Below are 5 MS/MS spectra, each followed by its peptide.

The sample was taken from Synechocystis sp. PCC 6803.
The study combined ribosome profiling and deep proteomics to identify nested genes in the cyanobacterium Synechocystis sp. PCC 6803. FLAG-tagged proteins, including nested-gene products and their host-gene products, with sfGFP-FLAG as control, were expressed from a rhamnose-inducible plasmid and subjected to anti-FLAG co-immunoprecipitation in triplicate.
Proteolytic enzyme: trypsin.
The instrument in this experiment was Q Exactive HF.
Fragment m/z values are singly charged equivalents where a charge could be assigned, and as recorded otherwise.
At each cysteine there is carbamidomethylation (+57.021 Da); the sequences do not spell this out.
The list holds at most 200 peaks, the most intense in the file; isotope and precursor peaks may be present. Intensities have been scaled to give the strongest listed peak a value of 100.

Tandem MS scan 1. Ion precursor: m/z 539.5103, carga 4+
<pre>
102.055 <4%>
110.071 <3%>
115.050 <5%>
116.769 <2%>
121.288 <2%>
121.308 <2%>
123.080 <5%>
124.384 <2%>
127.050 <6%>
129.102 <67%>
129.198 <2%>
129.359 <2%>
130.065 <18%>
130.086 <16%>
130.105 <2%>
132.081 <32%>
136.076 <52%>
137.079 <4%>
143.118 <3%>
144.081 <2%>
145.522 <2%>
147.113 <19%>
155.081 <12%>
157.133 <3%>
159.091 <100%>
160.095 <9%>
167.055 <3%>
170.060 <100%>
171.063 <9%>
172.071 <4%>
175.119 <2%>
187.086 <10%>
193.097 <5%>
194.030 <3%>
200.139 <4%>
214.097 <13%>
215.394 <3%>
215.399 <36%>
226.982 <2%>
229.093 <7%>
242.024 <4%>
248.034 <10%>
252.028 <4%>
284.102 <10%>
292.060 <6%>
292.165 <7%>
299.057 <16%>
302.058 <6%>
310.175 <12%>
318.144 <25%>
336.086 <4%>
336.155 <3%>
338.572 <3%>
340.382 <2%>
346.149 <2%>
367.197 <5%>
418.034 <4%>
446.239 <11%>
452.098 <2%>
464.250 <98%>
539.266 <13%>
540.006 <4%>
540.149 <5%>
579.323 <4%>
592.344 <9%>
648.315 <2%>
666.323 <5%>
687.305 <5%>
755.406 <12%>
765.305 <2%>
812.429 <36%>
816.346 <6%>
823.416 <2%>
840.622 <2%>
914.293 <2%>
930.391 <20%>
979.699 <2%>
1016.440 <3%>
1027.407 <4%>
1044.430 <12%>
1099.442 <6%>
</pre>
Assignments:
102.055	imm. E
115.050	int(GG)
129.102	y1-18
130.086	y1-17
136.076	imm. Y
137.079	imm. Y M+1
147.113	y1
155.081	int(PG)
159.091	imm. W
160.095	imm. W M+1
172.071	int(GN)
229.093	int(GGN)
284.102	b2-17
292.165	y2-18
310.175	y2
318.144	int(PGY)
367.197	y3
446.239	y4-18
464.250	y4
592.344	y5
755.406	y6
812.429	y7
1099.442	b10-17
Call: WNTGREEEGGNLGYKPGYK
Match probability: 0.90
Error: -0.4 ppm
Intensity explained: 55%
Cleavages seen: 7 of 18

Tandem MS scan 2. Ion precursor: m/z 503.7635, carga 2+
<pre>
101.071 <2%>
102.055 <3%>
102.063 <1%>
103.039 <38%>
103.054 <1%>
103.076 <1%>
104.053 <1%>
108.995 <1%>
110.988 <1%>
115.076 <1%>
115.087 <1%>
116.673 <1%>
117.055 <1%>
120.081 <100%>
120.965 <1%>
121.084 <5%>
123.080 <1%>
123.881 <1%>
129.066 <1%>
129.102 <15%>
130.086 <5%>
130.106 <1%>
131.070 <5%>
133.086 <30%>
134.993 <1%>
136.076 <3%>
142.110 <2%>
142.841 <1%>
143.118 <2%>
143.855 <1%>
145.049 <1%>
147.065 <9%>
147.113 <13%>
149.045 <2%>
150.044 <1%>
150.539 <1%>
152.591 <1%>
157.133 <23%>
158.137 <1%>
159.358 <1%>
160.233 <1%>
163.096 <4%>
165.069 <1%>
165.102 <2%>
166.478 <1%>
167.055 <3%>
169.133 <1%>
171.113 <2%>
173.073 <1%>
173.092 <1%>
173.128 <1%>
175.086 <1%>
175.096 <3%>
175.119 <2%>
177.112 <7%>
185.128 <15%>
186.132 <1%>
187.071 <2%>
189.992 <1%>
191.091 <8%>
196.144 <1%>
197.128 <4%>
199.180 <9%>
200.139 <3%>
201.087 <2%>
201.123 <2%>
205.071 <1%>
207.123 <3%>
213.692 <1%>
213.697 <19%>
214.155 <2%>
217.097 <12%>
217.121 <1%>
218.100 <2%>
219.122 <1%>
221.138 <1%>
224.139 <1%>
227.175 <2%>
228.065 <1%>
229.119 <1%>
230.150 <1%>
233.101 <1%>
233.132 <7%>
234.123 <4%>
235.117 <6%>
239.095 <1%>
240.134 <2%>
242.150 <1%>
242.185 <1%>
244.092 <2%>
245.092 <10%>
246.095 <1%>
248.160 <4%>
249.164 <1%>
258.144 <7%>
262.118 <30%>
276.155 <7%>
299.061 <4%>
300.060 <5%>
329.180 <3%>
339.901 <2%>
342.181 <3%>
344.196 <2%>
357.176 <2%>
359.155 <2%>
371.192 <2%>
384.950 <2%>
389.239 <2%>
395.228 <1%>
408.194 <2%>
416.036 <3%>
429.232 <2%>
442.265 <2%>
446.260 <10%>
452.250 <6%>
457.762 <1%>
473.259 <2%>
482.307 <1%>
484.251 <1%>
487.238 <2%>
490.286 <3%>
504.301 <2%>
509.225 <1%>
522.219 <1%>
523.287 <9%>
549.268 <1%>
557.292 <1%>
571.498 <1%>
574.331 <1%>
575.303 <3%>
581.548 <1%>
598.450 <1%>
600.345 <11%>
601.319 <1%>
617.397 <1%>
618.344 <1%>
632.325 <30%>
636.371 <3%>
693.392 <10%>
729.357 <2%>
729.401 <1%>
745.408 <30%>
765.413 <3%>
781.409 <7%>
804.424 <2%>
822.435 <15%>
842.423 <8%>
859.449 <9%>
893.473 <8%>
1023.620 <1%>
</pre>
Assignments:
102.055	imm. E
120.081	imm. F
121.084	imm. F M+1
129.102	y1-18
130.086	y1-17
130.106	y1-18 M+1
143.118	int(LG-28)
147.113	y1
171.113	int(LG)
187.071	int(GE)
234.123	a2
244.092	int(GEG)
245.092	b2-17
246.095	b2-17 M+1
258.144	y2-18
262.118	b2
276.155	y2
357.176	int(LGEG)
389.239	y3
429.232	y4-17
446.260	y4
557.292	y5-18
575.303	y5
632.325	y6
745.408	y7
842.423	y8-17
859.449	y8
Call: FNLGEGIEK
Match probability: 0.99
Error: -0.7 ppm
Intensity explained: 43%
Cleavages seen: 8 of 8

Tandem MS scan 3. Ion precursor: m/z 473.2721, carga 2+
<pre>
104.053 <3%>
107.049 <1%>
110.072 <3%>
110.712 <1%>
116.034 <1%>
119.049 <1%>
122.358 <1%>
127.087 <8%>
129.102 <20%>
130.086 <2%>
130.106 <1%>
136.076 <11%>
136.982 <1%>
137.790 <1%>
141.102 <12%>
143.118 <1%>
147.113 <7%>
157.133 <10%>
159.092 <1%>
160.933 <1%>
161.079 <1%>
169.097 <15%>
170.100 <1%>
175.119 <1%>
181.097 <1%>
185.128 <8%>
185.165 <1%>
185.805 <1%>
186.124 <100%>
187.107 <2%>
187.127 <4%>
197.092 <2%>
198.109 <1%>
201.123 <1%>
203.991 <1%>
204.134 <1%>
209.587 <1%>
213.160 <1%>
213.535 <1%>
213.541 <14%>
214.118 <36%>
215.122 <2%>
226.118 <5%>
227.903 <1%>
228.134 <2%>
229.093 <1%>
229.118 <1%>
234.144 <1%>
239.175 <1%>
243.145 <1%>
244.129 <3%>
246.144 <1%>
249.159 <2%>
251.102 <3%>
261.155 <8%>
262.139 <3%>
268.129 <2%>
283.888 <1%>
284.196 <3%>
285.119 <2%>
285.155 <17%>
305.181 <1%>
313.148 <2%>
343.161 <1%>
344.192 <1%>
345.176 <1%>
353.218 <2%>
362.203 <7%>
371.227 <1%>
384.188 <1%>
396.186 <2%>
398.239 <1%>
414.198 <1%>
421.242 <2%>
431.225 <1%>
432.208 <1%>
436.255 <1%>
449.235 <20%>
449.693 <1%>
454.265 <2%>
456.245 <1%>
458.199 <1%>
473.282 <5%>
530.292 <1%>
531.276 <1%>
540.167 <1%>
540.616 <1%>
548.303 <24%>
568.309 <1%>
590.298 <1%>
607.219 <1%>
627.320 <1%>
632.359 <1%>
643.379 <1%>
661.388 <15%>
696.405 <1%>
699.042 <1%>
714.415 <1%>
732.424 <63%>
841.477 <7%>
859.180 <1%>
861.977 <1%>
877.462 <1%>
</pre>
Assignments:
129.102	y1-18
130.086	y1-17
130.106	y1-18 M+1
147.113	y1
157.133	int(AI-28)
169.097	int(VS-18)
170.100	int(VS-18) M+1
185.128	int(AI)
185.165	int(IV-28)
186.124	a2
187.107	int(VS)
187.127	a2 M+1
197.092	b2-17
213.160	int(IV)
214.118	b2
215.122	b2 M+1
243.145	y2-18
244.129	y2-17
261.155	y2
268.129	b3-17
284.196	int(VAI)
285.155	b3
344.192	y3-18
345.176	y3-17
362.203	y3
371.227	int(AIVS)
398.239	b4
431.225	y4-18
432.208	y4-17
449.235	y4
530.292	y5-18
531.276	y5-17
548.303	y5
643.379	y6-18
661.388	y6
714.415	y7-18
732.424	y7
Call: NVAIVSTNK
Match probability: 0.99
Error: +0.6 ppm
Intensity explained: 76%
Cleavages seen: 7 of 8

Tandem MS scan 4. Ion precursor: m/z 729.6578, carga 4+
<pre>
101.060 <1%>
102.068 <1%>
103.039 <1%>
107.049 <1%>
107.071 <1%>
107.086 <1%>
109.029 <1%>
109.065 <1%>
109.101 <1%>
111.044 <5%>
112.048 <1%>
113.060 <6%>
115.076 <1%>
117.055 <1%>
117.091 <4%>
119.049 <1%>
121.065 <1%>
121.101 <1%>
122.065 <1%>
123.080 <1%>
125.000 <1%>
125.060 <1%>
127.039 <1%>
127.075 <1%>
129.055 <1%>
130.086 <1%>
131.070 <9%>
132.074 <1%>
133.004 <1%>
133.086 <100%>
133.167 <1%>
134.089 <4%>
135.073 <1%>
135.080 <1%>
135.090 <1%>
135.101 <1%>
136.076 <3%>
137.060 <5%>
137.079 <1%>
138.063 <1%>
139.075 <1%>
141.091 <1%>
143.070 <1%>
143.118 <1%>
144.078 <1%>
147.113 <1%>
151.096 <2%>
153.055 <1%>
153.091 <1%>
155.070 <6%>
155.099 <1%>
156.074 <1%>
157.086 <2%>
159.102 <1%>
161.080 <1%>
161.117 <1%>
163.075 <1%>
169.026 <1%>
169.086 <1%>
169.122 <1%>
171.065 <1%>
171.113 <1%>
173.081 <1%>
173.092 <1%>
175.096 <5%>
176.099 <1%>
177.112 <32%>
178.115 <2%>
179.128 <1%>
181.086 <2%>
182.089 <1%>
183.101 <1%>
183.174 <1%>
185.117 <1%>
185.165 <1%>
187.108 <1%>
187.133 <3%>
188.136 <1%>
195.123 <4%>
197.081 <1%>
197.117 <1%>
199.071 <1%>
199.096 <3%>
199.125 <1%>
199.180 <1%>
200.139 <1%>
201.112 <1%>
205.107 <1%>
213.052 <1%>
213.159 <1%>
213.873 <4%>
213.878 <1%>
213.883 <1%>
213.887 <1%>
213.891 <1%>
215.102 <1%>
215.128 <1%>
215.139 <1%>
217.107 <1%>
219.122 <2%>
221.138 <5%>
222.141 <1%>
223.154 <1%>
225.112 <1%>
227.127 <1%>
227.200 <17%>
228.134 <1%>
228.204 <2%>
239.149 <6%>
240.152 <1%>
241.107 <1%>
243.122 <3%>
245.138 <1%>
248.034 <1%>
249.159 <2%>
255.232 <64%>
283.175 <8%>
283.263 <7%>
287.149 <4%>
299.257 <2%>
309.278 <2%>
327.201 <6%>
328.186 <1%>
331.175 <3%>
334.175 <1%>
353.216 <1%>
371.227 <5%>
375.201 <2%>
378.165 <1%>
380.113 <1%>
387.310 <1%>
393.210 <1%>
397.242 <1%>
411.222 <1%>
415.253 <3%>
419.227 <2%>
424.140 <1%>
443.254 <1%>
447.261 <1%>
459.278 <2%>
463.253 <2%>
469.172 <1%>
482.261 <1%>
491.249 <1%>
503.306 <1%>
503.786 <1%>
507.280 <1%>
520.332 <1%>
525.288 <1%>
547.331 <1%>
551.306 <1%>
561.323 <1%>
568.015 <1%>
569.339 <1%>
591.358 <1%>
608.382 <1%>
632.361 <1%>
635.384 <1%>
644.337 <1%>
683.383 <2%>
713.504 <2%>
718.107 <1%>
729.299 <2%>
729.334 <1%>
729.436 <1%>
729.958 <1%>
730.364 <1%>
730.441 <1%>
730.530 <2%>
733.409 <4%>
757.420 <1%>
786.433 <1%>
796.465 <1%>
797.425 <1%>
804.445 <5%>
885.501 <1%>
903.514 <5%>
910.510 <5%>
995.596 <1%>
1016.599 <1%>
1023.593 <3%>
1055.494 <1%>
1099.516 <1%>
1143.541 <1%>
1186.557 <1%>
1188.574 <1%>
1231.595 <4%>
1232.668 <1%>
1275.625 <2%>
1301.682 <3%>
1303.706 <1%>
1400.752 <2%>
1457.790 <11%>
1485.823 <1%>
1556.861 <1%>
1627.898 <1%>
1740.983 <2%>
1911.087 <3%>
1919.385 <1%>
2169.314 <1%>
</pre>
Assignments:
130.086	y1-17
136.076	imm. Y
137.079	imm. Y M+1
147.113	y1
195.123	y3^2+
199.180	a2
371.227	y3-18
443.254	y4-17
503.786	b9-17^2+
561.323	y5
569.339	b5
632.361	y6
683.383	b6
733.409	y7
757.420	b13^2+
786.433	y8-18
796.465	b7
804.445	y8
885.501	y9-18
903.514	y9
910.510	b8
995.596	a9
1016.599	y10
1023.593	b9
1232.668	y12
1301.682	b11
1303.706	y13
1400.752	b12
Call: ILRADNLNIYDVLVADTIVATATALEK
Match probability: 0.90
Error: +0.2 ppm
Intensity explained: 11%
Cleavages seen: 18 of 26

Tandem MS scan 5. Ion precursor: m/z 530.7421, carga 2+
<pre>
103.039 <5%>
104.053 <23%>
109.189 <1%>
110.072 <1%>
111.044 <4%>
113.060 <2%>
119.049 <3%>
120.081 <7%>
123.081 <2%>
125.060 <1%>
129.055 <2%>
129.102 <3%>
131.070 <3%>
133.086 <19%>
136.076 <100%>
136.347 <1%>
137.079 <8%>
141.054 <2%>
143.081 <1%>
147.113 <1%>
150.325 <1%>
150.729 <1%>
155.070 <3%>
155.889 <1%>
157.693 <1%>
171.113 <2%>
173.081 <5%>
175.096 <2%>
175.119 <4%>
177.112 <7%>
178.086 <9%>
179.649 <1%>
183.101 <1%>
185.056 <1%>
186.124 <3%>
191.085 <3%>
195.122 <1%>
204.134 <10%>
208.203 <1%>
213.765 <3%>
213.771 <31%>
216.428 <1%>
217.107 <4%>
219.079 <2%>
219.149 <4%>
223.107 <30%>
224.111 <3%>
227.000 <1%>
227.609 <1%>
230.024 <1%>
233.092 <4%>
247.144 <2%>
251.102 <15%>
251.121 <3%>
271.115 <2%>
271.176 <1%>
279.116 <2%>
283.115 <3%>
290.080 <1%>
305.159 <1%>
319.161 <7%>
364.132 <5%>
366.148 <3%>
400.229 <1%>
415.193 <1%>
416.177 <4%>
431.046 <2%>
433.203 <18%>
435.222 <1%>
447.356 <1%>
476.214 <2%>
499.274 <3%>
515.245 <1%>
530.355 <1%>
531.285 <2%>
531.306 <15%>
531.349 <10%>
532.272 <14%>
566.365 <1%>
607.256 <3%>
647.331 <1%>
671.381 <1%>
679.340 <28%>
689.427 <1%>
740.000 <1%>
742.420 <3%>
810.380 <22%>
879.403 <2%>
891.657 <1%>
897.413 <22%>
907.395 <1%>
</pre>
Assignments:
104.053	imm. M
120.081	imm. F
129.102	y1-18
136.076	imm. Y
137.079	imm. Y M+1
147.113	y1
186.124	y2-18
191.085	int(SM-28)
204.134	y2
217.107	y4^2+
219.079	int(SM)
219.149	int(FV-28)
223.107	a2
224.111	a2 M+1
233.092	b2-18
247.144	int(FV)
251.102	b2
251.121	int(MF-28)
279.116	int(MF)
319.161	y3
364.132	b3-18
366.148	int(SMF)
415.193	y4-18
416.177	y4-17
433.203	y4
476.214	int(FVND)
515.245	y5-17
679.340	y6
810.380	y7
879.403	y8-18
897.413	y8
Call: YSMFVNDGK
Match probability: 0.99
Error: +0.1 ppm
Intensity explained: 63%
Cleavages seen: 7 of 8